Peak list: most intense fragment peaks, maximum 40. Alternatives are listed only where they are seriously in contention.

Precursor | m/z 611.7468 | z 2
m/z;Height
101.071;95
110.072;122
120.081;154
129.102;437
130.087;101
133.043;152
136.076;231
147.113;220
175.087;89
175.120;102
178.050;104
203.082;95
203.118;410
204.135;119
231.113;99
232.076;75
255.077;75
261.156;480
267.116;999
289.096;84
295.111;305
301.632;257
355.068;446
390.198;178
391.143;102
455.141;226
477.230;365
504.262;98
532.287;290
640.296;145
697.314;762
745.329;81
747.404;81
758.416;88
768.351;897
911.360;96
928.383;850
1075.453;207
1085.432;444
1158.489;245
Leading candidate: M(+15.99)FC(+57.02)AGYSEGGK (99%)
Modifications: oxidation on M1 and carbamidomethylation on C3
Error: -0.3 ppm
Backbone bonds with an ion: 10 of 10
Residues whose order the peaks leave open: none
Fragment annotation: y1 147.113, y2 204.135, y3 261.156, y4 390.198, y5 477.230, y6 640.296, y7 697.314, y8 768.351, y9 928.383, y10 1075.453, b2 295.111, b3 455.141, y1-H2O 129.102, y1-NH3 130.087, y9-NH3 911.360, b2-CH4SO 231.113, b3-CH4SO 391.143, a2 267.116, int C(+57.02)A 232.076, int C(+57.02)AG 289.096, imm(F) 120.081, imm(C(cam)) 133.043, imm(Y) 136.076

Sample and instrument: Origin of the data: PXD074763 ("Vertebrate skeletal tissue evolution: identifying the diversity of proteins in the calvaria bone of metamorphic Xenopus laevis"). Source organism: Xenopus laevis. Experimental condition: material: calvaria bone (frontoparietal); time: stage NF60 (metamorphic tadpole). Protein digestion was performed with trypsin. Spectrometer: Q Exactive HF-X. Charge deconvolution was applied to those fragments whose charge was readable.